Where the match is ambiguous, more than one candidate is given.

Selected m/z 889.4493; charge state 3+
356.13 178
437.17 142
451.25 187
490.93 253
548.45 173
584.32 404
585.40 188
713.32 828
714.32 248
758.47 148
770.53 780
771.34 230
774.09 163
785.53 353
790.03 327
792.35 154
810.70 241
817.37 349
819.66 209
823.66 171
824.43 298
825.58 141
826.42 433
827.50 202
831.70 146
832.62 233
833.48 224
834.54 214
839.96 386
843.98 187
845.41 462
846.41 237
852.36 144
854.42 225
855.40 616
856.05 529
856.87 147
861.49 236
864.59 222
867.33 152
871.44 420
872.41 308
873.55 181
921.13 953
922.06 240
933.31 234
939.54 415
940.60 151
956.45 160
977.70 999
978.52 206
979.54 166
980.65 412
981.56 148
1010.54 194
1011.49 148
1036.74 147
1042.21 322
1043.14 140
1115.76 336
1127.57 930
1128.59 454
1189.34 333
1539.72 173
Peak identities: 437.17 = y3; 584.32 = y4; 713.32 = y5; 826.42 = y6; 939.54 = y7; 1010.54 = y8; 1539.72 = y13; 770.53 = y13(2+); 843.98 = y14(2+); 817.37 = b5; 980.65 = b6; 490.93 = b6(2+); 1127.57 = b7; 785.53 = b11(2+); 864.59 = b13(2+); 921.13 = b14(2+); 977.70 = b15(2+); 1042.21 = b16(2+); 1115.76 = b17(2+); 1189.34 = b18(2+); 855.40 = b13-18(2+); 585.40 = y4 iso1; 714.32 = y5 iso1; 827.50 = y6 iso1; 940.60 = y7 iso1; 981.56 = b6 iso1; 1011.49 = y8 iso1; 1128.59 = b7 iso1
Proposed sequence: (+304.21)-VANVEYFPEESSALIEFFDR
Assignment confidence: fairly high, 90%
PTMs: a TMTpro tag on the N-terminus | Monoisotopic mass: 2665.3236 Da | Intensity explained: 58% | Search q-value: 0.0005 | Observed mass: 2665.326 Da

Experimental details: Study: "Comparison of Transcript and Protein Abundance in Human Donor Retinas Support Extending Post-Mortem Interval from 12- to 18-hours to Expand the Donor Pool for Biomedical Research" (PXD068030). Organism: Homo sapiens. The sample: material: retina (macular punch inferior to fovea); mixed in multiplex: post-mortem interval 12 h and 18 h, 7 donors; fraction: high pH fraction 25% acetonitrile. Protein cleavage by trypsin. Measured on Orbitrap Eclipse (CID). Fragment tolerance: 0.5 m/z.